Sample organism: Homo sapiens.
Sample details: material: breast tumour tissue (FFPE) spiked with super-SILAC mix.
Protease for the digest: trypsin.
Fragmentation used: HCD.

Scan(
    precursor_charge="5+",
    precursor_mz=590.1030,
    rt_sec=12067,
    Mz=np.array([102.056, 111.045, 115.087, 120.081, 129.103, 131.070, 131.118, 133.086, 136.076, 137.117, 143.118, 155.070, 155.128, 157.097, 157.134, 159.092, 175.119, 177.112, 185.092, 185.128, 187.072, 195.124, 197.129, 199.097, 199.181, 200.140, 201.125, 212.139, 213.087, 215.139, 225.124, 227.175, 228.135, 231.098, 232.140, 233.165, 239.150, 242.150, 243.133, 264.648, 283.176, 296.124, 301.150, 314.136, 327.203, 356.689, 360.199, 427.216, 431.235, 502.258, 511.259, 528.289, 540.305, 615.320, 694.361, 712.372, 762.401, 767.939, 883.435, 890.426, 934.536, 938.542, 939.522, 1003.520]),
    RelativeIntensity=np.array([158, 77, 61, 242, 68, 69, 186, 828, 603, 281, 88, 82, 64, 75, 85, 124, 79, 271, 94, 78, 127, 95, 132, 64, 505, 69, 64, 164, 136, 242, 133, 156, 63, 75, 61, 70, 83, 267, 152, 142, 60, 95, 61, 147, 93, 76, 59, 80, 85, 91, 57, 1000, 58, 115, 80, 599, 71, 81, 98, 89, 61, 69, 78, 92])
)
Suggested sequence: LIPDTLYSVNLVALYSDGEGNPSPAQGR
ID confidence: 0.90
Modified residues: none; Calculated monoisotopic mass: 2945.4771 Da; Explained intensity: 45%; Backbone bonds with an ion: 10 of 27; Protein match: Collagen alpha-1(XII) chain (COL12A1, Q99715); Protein positions: 1994-2021; Observed mass: 2945.479 Da
Explained peaks: 175.119 (y1) | 232.140 (y2) | 360.199 (y3) | 431.235 (y4) | 528.289 (y5) | 264.648 (y5++) | 615.320 (y6) | 712.372 (y7) | 356.689 (y7++) | 883.435 (y9) | 227.175 (b2) | 540.305 (b5) | 511.259 (y5-NH3) | 694.361 (y7-H2O) | 199.181 (a2) | 296.124 (PDT-H2O internal) | 301.150 (SVN internal) | 314.136 (PDT internal) | 327.203 (VNL internal) | 427.216 (IPDT internal) | 102.056 (imm E) | 136.076 (imm Y)